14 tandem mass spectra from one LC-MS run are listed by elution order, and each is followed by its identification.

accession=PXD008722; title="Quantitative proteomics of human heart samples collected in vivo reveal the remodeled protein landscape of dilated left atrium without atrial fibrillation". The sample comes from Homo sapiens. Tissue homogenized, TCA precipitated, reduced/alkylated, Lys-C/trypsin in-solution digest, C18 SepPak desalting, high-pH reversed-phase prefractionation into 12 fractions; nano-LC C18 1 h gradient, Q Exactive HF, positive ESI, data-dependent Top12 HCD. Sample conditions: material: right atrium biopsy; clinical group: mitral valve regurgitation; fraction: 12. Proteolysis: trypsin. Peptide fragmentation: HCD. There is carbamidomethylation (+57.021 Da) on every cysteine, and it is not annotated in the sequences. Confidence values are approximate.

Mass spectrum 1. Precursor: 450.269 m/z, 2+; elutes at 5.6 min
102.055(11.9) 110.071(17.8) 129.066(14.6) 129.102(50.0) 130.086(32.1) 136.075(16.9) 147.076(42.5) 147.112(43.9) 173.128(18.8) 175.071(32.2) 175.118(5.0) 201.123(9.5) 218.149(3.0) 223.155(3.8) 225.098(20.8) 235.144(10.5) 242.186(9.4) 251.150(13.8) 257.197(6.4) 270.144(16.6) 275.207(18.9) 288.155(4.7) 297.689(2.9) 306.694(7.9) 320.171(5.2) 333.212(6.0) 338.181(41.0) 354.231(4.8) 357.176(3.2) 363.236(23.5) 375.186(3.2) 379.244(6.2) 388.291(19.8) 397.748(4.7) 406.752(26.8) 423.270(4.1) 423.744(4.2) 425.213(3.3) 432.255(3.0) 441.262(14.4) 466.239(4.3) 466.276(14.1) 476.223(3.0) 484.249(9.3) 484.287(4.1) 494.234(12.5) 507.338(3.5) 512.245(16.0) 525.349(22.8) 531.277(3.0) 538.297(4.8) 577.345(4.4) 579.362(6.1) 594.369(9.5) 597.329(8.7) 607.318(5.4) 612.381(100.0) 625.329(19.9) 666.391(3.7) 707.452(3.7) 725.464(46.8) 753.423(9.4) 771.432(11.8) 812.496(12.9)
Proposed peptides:
#1 SSISHLKK (confidence 99%)
Mods: none
Formula: C39H70N12O12
Species: Homo sapiens
Fragment ions: immonium H 110.071; y1-H2O 129.102; y1-NH3 130.086; a2 147.076; y1 147.112; int. SI-CO 173.128; b2 175.071; int. SI 201.123; int. HL-CO 223.155; int. SH 225.098; int. LK 242.186; int. HL 251.150; y2-H2O 257.197; b3-H2O 270.144; y2 275.207; b3 288.155; y5-H2O(2+) 297.689; y5(2+) 306.694; int. ISH-H2O 320.171; int. ISH 338.181; y6-H2O(2+) 354.231; b4-H2O 357.176; y6(2+) 363.236; b4 375.186; int. HLK 379.244; y3 388.291; y7-H2O(2+) 397.748; y7(2+) 406.752; int. SISH 425.213; precursor-H2O(2+) 441.262; int. SHLK 466.276; a5 484.249; b5-H2O 494.234; y4-H2O 507.338; b5 512.245; y4 525.349; y5-H2O 594.369; a6 597.329; b6-H2O 607.318; y5 612.381; b6 625.329; y6-H2O 707.452; y6 725.464; b7 753.423; y7 812.496

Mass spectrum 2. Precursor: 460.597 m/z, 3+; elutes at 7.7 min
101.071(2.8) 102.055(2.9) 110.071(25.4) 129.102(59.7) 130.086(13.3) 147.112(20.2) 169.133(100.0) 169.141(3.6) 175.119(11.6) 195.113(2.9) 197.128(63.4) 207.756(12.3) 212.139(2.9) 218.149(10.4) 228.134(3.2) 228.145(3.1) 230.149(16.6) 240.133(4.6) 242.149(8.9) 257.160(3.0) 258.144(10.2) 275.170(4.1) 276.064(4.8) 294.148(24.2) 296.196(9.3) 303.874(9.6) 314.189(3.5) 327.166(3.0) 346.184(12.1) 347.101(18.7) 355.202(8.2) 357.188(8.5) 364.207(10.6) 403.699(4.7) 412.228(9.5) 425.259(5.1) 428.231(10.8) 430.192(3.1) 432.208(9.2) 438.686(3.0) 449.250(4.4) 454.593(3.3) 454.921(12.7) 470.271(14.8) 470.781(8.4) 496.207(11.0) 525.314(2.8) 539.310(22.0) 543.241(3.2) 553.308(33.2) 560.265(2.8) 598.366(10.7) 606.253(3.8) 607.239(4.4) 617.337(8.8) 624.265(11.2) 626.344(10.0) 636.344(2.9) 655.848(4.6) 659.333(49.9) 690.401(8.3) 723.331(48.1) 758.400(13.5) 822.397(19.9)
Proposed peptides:
#1 ARELKEQLHQK (confidence 99%)
Mods: none
Formula: C59H102N20O18
Species: Homo sapiens
Fragment ions: immonium Q 101.071; immonium E 102.055; immonium H 110.071; y1-H2O 129.102; y1-NH3 130.086; y1 147.112; b2 228.145; y2-H2O 257.160; y2-NH3 258.144; y2 275.170; b6-H2O(2+) 355.202; b3 357.188; b6(2+) 364.207; y3 412.228; precursor-H2O(3+) 454.593; precursor-NH3(3+) 454.921; b4 470.271; y4 525.314; b9(2+) 553.308; b5 598.366; b10(2+) 617.337; y5-NH3 636.344

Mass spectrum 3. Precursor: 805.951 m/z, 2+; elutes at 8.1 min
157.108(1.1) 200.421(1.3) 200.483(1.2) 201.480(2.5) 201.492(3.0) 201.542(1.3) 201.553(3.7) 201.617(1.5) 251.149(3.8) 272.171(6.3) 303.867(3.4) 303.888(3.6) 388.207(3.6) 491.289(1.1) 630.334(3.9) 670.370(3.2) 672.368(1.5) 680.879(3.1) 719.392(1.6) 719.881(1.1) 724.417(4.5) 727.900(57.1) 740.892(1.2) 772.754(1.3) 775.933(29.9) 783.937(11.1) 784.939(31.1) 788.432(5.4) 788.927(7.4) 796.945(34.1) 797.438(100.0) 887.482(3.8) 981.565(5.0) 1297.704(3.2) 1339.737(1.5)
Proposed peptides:
#1 IHHLETRPAQRPR (confidence 90%)
Mods: none
Formula: C69H115N27O18
Species: Homo sapiens
Fragment ions: y1-H2O 157.108; b2 251.149; y2 272.171; b3 388.207; y8(2+) 491.289; b5 630.334; b11(2+) 670.370; y11-NH3(2+) 672.368; y11(2+) 680.879; y6 724.417; y12-NH3(2+) 740.892; precursor-H2O(2+) 796.945; precursor-NH3(2+) 797.438; b7 887.482; y8 981.565; b11 1339.737

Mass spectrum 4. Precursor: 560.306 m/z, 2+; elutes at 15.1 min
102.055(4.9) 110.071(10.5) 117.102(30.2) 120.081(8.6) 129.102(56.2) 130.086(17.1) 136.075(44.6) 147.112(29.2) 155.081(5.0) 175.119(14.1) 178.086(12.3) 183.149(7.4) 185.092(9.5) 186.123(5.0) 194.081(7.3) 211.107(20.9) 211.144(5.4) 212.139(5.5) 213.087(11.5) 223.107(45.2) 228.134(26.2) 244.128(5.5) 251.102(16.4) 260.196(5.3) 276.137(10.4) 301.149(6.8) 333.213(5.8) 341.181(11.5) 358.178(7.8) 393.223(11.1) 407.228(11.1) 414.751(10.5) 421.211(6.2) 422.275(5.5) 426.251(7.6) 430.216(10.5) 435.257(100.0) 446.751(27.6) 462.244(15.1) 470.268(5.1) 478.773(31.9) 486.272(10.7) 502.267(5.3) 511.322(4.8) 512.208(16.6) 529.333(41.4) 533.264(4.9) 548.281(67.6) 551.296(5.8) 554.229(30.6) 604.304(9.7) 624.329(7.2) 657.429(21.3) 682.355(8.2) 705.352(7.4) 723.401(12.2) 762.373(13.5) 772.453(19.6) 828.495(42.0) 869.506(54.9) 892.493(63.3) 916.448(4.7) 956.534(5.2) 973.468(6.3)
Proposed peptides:
#1 YSPDKPVSVK (confidence 99%)
Mods: none
Formula: C51H82N12O16
Species: Homo sapiens
Fragment ions: y1-H2O 129.102; y1-NH3 130.086; immonium Y 136.075; y1 147.112; a2 223.107; b2 251.102; y3 333.213; int. PDK 341.181; y8-H2O(2+) 426.251; y8(2+) 435.257; y9(2+) 478.773; y5-H2O 511.322; y5 529.333; precursor-H2O(2+) 551.296; int. PDKPVS 624.329; y6 657.429; y7 772.453; y8 869.506; y9 956.534

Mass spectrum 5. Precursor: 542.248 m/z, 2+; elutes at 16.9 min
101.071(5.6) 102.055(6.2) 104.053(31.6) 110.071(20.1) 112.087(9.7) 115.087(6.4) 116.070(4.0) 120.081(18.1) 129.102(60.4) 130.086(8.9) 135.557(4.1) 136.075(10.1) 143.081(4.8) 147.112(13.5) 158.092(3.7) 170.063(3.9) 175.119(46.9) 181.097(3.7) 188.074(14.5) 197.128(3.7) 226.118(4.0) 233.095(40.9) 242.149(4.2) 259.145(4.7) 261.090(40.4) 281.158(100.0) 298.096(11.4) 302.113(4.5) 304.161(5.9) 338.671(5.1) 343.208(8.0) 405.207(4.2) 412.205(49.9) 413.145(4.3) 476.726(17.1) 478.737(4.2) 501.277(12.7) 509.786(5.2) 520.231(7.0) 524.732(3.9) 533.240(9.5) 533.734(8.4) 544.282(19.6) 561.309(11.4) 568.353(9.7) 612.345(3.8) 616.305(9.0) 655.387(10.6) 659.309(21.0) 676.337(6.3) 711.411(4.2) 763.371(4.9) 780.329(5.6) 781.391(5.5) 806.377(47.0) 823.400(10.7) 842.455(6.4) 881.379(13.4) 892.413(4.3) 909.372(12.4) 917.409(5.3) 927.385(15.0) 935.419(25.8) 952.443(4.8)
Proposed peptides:
#1 MEFDTRER (confidence 99%)
Mods: none
Formula: C44H70N14O16S
Species: Homo sapiens
Fragment ions: immonium E 102.055; immonium M 104.053; immonium R-NH3 112.087; immonium F 120.081; y1-NH3 158.092; y1 175.119; a2 233.095; b2 261.090; y4(2+) 281.158; y2 304.161; y5(2+) 338.671; y6(2+) 412.205; y7(2+) 476.726; precursor-H2O(2+) 533.240; precursor-NH3(2+) 533.734; y4-NH3 544.282; y4 561.309; y5-NH3 659.309; y5 676.337; b6 780.329; y6-NH3 806.377; y6 823.400; a7 881.379; b7 909.372; y7-NH3 935.419; y7 952.443

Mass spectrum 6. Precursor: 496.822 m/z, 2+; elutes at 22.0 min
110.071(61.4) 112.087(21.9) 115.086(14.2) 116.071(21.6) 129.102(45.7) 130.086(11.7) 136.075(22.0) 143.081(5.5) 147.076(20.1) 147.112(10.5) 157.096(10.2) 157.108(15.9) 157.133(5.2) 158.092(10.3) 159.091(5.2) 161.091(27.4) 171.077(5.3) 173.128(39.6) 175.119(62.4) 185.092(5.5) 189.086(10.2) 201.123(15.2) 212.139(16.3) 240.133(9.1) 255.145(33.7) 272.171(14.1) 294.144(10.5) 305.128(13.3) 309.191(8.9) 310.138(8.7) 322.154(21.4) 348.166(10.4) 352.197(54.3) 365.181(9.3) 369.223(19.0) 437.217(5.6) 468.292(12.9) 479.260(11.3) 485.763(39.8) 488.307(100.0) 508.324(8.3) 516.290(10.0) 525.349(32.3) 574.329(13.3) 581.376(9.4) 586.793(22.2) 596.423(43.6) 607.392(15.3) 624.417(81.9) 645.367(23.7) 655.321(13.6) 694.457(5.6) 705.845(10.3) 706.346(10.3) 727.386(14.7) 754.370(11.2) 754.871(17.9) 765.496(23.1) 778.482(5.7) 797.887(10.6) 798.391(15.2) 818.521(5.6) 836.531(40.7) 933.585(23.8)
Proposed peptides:
#1 RAALLVPPR (confidence 99%)
Mods: none
Formula: C45H81N15O10
Species: Homo sapiens
Fragment ions: immonium R-NH3 112.087; int. AA-CO 115.086; int. AA 143.081; y1-H2O 157.108; y1-NH3 158.092; y1 175.119; y2-NH3 255.145; y2 272.171; y3-NH3 352.197; y3 369.223; y4 468.292; precursor-NH3(2+) 488.307; b5-NH3 508.324; b5 525.349; y5 581.376; a6 596.423; b6-NH3 607.392; b6 624.417; y6 694.457; y7 765.496; b8 818.521; y8 836.531

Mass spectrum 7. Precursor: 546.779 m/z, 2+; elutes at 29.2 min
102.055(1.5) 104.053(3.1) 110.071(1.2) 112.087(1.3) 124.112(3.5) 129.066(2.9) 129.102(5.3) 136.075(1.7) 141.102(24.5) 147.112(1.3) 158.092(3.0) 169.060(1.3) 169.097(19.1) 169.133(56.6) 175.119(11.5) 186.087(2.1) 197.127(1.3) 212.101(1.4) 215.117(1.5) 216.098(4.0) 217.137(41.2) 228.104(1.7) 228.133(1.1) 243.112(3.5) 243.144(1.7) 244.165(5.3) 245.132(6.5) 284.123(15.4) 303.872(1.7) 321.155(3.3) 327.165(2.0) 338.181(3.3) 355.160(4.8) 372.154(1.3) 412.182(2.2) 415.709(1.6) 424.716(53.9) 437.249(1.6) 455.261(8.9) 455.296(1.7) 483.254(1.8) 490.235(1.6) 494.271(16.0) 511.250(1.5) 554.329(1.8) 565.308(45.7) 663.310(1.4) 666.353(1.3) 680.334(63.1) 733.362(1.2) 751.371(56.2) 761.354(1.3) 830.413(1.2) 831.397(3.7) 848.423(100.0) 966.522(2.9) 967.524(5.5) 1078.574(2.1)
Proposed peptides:
#1 LMPADAGVYR (confidence 99%)
Mods: none
Formula: C48H77N13O14S
Species: Homo sapiens
Fragment ions: immonium M 104.053; immonium R-NH3 112.087; int. AG 129.066; immonium Y 136.075; int. PA-CO 141.102; y1-NH3 158.092; int. PA 169.097; y1 175.119; a2 217.137; int. AGV 228.133; b2 245.132; int. PAD 284.123; y2-NH3 321.155; y2 338.181; int. PADA 355.160; int. PADAG 412.182; y8-H2O(2+) 415.709; y8(2+) 424.716; y3 437.249; y9(2+) 490.235; y4 494.271; int. PADAGV 511.250; y5 565.308; y6-NH3 663.310; y6 680.334; y7-H2O 733.362; y7 751.371; y8-H2O 830.413; y8-NH3 831.397; y8 848.423

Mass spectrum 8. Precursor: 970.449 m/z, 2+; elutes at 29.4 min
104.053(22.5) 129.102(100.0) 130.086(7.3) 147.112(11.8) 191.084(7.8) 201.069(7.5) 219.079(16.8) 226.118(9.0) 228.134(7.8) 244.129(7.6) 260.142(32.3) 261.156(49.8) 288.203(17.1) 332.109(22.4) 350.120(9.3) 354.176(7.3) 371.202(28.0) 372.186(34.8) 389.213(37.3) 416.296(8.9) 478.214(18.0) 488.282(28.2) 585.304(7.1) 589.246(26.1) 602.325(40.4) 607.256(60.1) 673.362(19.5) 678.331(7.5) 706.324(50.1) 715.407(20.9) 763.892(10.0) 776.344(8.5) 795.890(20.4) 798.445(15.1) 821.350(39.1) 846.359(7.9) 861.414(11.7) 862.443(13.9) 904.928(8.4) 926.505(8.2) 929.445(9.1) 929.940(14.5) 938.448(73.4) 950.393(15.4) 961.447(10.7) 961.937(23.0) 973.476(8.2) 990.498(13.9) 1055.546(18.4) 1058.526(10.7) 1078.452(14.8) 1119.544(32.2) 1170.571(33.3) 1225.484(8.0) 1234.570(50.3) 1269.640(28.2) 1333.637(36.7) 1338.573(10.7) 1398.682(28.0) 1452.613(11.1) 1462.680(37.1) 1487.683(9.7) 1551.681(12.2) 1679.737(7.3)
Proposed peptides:
#1 MSMKEVDEQM[Oxidation]LNVQNK (confidence 99%)
Mods: oxidation on M10
Formula: C78H134N22O29S3
Fragment ions: immonium M 104.053; y1-H2O 129.102; y1-NH3 130.086; y1 147.112; a2 191.084; b2-H2O 201.069; b2 219.079; int. LN 228.134; y2-NH3 244.129; int. MK 260.142; y2 261.156; b3-H2O 332.109; b3 350.120; y3-H2O 371.202; y3-NH3 372.186; y3 389.213; b4 478.214; y4 488.282; b5-H2O 589.246; y5 602.325; b5 607.256; a6 678.331; b6 706.324; y6 715.407; y13-CH4SO(2+) 763.892; b13(2+) 776.344; y13(2+) 795.890; y7-CH4SO 798.445; b7 821.350; y14(2+) 861.414; y7 862.443; y15(2+) 904.928; y8-CH4SO 926.505; precursor-CH4SO(2+) 938.448; b8 950.393; precursor-H2O(2+) 961.447; precursor-NH3(2+) 961.937; y8-NH3 973.476; y8 990.498; y9-CH4SO 1055.546; b9 1078.452; y9 1119.544; y10-CH4SO 1170.571; b10 1225.484; y10 1234.570; y11-CH4SO 1269.640; y11 1333.637; b11 1338.573; y12-CH4SO 1398.682; b12 1452.613; y12 1462.680; b13-CH4SO 1487.683; b13 1551.681; b14 1679.737

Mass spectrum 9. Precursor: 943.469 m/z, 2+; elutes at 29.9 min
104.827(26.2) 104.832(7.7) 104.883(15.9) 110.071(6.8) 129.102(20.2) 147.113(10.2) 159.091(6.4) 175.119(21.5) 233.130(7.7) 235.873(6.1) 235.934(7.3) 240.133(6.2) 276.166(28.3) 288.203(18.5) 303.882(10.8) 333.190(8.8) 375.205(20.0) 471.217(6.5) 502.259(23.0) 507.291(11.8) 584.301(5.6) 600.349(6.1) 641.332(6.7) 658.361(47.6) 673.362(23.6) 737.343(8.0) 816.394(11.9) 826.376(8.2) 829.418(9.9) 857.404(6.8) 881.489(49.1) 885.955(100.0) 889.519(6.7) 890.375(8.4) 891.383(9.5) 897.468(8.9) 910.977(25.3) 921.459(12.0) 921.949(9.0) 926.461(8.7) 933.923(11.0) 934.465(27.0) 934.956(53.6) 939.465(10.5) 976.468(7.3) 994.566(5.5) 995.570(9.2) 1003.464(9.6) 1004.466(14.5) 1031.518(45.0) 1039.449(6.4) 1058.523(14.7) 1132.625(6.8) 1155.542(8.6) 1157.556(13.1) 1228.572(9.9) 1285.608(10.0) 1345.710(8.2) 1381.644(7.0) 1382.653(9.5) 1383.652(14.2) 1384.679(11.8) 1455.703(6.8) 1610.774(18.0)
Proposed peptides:
#1 DLGQGIQNSVTDRPETR (confidence 99%)
Mods: none
Formula: C76H128N26O30
Species: Homo sapiens
Fragment ions: y1 175.119; y2 276.166; b5 471.217; y4 502.259; b6 584.301; y5-NH3 641.332; y5 658.361; y15(2+) 829.418; y7-NH3 857.404; y16(2+) 885.955; precursor-H2O(2+) 934.465; precursor-NH3(2+) 934.956; y10-NH3 1157.556; b12 1228.572; y11-NH3 1285.608; b13 1384.679; y13-NH3 1455.703; b15 1610.774

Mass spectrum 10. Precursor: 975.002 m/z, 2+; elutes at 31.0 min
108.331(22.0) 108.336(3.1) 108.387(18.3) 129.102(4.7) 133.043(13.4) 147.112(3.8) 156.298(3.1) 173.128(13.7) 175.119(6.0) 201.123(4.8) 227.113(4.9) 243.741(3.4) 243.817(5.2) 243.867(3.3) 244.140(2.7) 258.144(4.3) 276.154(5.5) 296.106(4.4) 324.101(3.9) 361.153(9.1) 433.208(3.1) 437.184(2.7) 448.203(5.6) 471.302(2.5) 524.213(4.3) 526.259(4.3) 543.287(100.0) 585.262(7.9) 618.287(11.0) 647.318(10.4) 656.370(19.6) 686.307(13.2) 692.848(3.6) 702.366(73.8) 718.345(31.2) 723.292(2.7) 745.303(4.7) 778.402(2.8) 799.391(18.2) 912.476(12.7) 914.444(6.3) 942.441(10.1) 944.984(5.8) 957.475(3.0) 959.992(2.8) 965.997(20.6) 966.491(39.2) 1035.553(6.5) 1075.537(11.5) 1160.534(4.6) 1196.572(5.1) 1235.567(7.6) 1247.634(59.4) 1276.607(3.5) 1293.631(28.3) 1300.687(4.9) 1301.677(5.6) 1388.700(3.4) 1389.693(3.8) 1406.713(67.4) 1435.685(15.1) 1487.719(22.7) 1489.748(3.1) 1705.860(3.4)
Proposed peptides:
#1 SRIADLPPANPDHIGGYR (confidence 90%)
Mods: none
Formula: C85H133N27O26
Species: Homo sapiens
Fragment ions: y1 175.119; b2-NH3 227.113; b2 244.140; b5-NH3 526.259; b5 543.287; y12(2+) 647.318; b6 656.370; b13(2+) 692.848; y6 702.366; y8 914.444; precursor-H2O(2+) 965.997; precursor-NH3(2+) 966.491; b10 1035.553; y11 1196.572; b12 1247.634; y12-NH3 1276.607; y12 1293.631; y13-H2O 1388.700; y13-NH3 1389.693; y13 1406.713; y16 1705.860

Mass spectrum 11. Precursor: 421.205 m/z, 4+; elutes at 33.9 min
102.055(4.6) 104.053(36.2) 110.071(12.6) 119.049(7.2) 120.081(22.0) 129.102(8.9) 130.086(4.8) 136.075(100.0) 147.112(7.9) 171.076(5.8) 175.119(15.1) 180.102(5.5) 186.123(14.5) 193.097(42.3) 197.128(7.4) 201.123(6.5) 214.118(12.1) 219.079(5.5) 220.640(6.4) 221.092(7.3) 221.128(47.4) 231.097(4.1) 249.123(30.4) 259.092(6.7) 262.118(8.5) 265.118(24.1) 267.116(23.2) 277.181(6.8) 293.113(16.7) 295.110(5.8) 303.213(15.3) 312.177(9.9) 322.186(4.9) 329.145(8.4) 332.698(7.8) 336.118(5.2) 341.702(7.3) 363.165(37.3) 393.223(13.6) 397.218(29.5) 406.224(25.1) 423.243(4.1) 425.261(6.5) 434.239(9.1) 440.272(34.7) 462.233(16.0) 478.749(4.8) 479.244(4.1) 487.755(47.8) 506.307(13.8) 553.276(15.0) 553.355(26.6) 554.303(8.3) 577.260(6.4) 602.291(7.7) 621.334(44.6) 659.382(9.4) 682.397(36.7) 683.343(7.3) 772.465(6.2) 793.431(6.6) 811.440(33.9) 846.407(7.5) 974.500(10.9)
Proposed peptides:
#1 TFNVDMYEEIHRK (confidence 99%)
Mods: none
Formula: C74H112N20O23S
Species: Homo sapiens
Fragment ions: immonium E 102.055; immonium M 104.053; immonium H 110.071; immonium F 120.081; y1-H2O 129.102; y1-NH3 130.086; immonium Y 136.075; y1 147.112; int. NV-CO 186.123; int. NV 214.118; y3(2+) 220.640; a2 221.128; int. EE-CO 231.097; b2 249.123; int. EE 259.092; int. FN 262.118; int. YE-CO 265.118; int. MY-CO 267.116; y4(2+) 277.181; int. YE 293.113; int. MY 295.110; y2 303.213; int. NVD 329.145; y5-H2O(2+) 332.698; y5(2+) 341.702; b3 363.165; y6-H2O(2+) 397.218; y6(2+) 406.224; y3-NH3 423.243; a4 434.239; y3 440.272; b4 462.233; y7-H2O(2+) 478.749; y7-NH3(2+) 479.244; y7(2+) 487.755; y8(2+) 553.276; y4 553.355; b5 577.260; y5 682.397; y6-H2O 793.431; y6 811.440; y7 974.500

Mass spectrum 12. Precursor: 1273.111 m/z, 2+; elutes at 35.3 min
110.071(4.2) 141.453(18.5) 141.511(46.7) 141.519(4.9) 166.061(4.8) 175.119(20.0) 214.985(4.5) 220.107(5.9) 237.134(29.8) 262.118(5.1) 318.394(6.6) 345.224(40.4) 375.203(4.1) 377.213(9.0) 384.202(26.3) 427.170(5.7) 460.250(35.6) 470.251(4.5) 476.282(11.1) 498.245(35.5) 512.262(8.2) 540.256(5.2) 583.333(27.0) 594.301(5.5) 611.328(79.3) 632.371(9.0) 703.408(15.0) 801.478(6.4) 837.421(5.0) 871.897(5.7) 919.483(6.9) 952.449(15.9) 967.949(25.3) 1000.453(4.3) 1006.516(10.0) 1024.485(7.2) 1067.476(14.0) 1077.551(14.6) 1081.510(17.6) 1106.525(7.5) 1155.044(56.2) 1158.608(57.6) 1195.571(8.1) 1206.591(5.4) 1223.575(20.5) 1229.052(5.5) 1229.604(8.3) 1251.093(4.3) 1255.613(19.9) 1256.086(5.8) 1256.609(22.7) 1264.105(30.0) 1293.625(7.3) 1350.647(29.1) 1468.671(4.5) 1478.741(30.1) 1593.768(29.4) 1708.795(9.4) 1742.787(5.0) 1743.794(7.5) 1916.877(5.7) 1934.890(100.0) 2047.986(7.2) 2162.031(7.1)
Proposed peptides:
#1 VHFNLPEDDKGSEASSEAGVVTTR (confidence 99%)
Mods: none
Formula: C107H169N31O41
Species: Homo sapiens
Fragment ions: immonium H 110.071; y1 175.119; b2 237.134; int. FN 262.118; int. FNL 375.203; y3 377.213; b3 384.202; a4 470.251; y4 476.282; b4 498.245; int. HFNL 512.262; a5 583.333; b5-NH3 594.301; b5 611.328; y6 632.371; y7 703.408; b7 837.421; y9 919.483; b8 952.449; y19(2+) 967.949; y10 1006.516; y20(2+) 1024.485; b9 1067.476; y11 1077.551; y21(2+) 1081.510; y22(2+) 1155.044; b10 1195.571; y12 1206.591; y23(2+) 1223.575; precursor-H2O(2+) 1264.105; y13 1293.625; y14 1350.647; b13 1468.671; y15 1478.741; y16 1593.768; y17 1708.795; y19-H2O 1916.877; y19 1934.890; y20 2047.986; y21 2162.031

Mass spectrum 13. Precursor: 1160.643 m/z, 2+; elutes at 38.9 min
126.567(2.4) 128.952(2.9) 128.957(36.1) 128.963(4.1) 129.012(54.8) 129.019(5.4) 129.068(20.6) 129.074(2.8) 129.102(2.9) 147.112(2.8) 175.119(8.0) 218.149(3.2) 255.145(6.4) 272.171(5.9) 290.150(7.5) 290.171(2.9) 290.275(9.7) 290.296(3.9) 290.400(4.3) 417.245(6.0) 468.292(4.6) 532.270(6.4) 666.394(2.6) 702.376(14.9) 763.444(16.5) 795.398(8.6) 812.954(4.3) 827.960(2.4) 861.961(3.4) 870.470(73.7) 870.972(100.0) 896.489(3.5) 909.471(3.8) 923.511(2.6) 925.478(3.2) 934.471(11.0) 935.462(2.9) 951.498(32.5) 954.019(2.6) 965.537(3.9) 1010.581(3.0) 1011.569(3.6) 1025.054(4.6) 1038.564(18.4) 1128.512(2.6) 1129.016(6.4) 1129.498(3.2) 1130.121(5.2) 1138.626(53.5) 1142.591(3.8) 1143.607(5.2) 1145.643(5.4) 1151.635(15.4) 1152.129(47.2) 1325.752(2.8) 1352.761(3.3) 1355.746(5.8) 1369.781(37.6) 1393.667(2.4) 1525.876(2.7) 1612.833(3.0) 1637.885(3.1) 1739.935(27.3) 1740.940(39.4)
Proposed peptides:
#1 SSILQHERPPPLPTTPTPVPR (confidence 90%)
Mods: none
Formula: C104H170N30O30
Fragment ions: y1 175.119; y2-NH3 255.145; y2 272.171; y4 468.292; y6 666.394; y14(2+) 763.444; b7 795.398; y16(2+) 896.489; b8-NH3 934.471; b8 951.498; y9 965.537; b19(2+) 1025.054; precursor-H2O(2+) 1151.635; precursor-NH3(2+) 1152.129; y13-NH3 1352.761; b12 1355.746; y13 1369.781; y14 1525.876

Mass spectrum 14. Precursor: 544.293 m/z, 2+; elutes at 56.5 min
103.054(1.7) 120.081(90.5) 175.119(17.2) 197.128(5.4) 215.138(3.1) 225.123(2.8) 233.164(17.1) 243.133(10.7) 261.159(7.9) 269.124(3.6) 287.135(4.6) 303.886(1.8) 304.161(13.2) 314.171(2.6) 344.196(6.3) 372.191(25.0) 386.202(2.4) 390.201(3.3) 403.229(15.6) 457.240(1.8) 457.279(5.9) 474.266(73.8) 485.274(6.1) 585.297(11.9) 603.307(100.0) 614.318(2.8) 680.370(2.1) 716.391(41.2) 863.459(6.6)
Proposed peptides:
#1 [Gln->pyro-Glu]-QLFLEAVER (confidence 99%)
Mods: cyclisation to pyroglutamate on the N-terminus
Formula: C50H78N12O15
Species: Homo sapiens
Fragment ions: immonium F 120.081; y1 175.119; a2 197.128; int. LE-CO 215.138; b2 225.123; int. LF-CO 233.164; int. LE 243.133; int. LF 261.159; y2-NH3 287.135; y2 304.161; int. LEA 314.171; a3 344.196; b3 372.191; y3-NH3 386.202; int. FLE 390.201; y3 403.229; y4-NH3 457.240; a4 457.279; y4 474.266; b4 485.274; y5-H2O 585.297; y5 603.307; b5 614.318; y6 716.391; y7 863.459